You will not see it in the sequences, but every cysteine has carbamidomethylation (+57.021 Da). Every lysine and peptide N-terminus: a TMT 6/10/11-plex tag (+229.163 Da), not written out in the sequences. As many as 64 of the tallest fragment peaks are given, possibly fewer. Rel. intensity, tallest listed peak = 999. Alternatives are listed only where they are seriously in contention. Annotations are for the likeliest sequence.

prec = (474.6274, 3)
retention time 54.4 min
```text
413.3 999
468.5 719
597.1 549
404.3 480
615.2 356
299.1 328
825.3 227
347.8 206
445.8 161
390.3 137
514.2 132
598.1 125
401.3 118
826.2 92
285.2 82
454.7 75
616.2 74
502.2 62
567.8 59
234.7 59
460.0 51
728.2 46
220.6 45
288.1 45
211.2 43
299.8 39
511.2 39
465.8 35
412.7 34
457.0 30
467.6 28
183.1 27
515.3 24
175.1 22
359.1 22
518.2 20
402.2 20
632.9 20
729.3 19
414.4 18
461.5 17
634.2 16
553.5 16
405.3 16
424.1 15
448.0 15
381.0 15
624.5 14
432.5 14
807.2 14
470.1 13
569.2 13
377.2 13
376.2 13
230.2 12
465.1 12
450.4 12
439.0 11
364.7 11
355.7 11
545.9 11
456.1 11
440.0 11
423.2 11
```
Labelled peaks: 413.3 -> y(7)²⁺ | 468.5 -> parent-H2O³⁺ | 597.1 -> b(3) | 404.3 -> b(5)²⁺ | 615.2 -> y(5) | 299.1 -> b(3)²⁺ | 825.3 -> y(7) | 347.8 -> b(4)²⁺ | 445.8 -> b(6)-H2O²⁺ | 514.2 -> y(4) | 598.1 -> b(3) M+1 | 401.3 -> y(3) | 826.2 -> y(7) M+1 | 454.7 -> b(6)²⁺ | 616.2 -> y(5) M+1 | 502.2 -> b(7)-H2O²⁺ | 567.8 -> b(8)²⁺ | 728.2 -> y(6) | 288.1 -> y(2) | 511.2 -> b(7)²⁺ | 515.3 -> y(4) M+1 | 175.1 -> y(1) | 402.2 -> y(3) M+1 | 729.3 -> y(6) M+1
Match: THEPLTLLLR
Confidence: almost certain, 99%
Modified residues: only the fixed ones; Formula: C62[13C]4H113N16[15N]O17; Monoisotopic mass: 1420.8605 Da; Error: -0.1 ppm; Bonds covered: 7 of 9; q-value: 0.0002; Protein: CST complex subunit CTC1 (Ctc1, Q5SUQ9); Position in protein: 1129-1138; Measured neutral mass: 1420.860 Da; Stretches of unproven order: T1-E3

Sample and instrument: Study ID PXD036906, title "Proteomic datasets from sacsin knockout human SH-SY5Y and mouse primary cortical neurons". Organism(s): Mus musculus. Protease for the digest: trypsin. The spectra were recorded with CID fragmentation. Fragment m/z values are accurate only to about 0.5.